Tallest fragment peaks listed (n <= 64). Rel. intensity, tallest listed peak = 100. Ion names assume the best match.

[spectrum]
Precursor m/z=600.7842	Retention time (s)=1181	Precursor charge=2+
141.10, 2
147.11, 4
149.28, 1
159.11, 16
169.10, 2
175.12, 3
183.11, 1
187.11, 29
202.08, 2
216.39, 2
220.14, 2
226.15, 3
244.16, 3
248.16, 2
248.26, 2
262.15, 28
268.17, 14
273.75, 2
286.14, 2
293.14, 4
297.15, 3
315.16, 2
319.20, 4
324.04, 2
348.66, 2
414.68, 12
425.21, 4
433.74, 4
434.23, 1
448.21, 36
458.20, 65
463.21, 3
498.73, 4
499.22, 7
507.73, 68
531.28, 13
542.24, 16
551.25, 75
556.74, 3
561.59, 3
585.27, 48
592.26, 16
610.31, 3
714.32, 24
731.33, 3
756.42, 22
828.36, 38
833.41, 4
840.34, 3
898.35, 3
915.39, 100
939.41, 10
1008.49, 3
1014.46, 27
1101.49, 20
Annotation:
a2 159.11
b2-H2O 169.10
y1 175.12
b2 187.11
internal SN 202.08
y2 262.15
b3-H2O 268.17
y5++ 293.14
y6-H2O++ 348.66
y7++ 414.68
y4 448.21
y8++ 458.20
y9-H2O++ 498.73
y9-NH3++ 499.22
y9++ 507.73
y10++ 551.25
y5 585.27
y6 714.32
y7 828.36
y8 915.39
b9 939.41
y9 1014.46
y10 1101.49
Peptide call: VSVSNEHGESR
Confidence: 99%
Chemical formula: C47H77N17O20; Theoretical neutral mass: 1199.5531 Da; Precursor error: +0.6 ppm; Matched intensity: 82%; Bonds covered: 9 of 10; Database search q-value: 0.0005; Precursor neutral mass: 1199.554 Da; Order not shown by the fragments: G8-E9

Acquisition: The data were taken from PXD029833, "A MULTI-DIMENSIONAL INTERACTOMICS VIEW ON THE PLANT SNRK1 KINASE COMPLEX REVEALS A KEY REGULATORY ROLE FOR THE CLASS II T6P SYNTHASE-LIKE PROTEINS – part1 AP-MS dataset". Biological source: Arabidopsis thaliana. Proteins were digested with trypsin.